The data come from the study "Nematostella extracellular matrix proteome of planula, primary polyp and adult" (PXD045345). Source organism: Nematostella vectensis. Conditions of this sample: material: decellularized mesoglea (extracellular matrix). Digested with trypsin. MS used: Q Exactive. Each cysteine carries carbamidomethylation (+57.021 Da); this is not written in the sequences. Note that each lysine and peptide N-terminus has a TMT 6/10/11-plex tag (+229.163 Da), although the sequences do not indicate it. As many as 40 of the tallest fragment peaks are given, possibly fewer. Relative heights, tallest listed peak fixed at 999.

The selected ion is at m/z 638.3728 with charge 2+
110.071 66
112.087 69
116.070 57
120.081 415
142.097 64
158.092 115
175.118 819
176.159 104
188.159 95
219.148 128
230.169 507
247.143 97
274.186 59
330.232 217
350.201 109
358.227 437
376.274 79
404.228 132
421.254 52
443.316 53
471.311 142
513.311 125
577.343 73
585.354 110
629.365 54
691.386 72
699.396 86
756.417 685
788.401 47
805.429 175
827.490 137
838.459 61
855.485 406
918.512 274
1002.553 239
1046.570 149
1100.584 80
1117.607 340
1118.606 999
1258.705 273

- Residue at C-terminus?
  Arginine (R)

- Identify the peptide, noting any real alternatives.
  1. QINNGVFVR | 99%

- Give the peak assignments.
  immonium R-17 at 112.087 | immonium F at 120.081 | y(1)-17 at 158.092 | y(1) at 175.118 | int VF-28 at 219.148 | cleaved tag at 230.169 | int VF at 247.143 | y(2) at 274.186 | a(1) at 330.232 | b(1) at 358.227 | y(3)-17 at 404.228 | y(3) at 421.254 | a(2) at 443.316 | b(2) at 471.311 | y(5) at 577.343 | b(3) at 585.354 | precursor-18^2+ at 629.365 | y(6) at 691.386 | b(4) at 699.396 | b(5) at 756.417 | y(7)-17 at 788.401 | y(7) at 805.429 | a(6) at 827.490 | b(6)-17 at 838.459 | b(6) at 855.485 | y(8) at 918.512 | b(7) at 1002.553

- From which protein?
  Large ribosomal subunit protein uL30 (NEMVEDRAFT_v1g245394, A7SHY5), residues 113 to 121.

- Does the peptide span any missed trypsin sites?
  No missed sites.

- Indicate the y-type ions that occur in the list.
  y1, y2, y3, y5, y6, y7 and y8.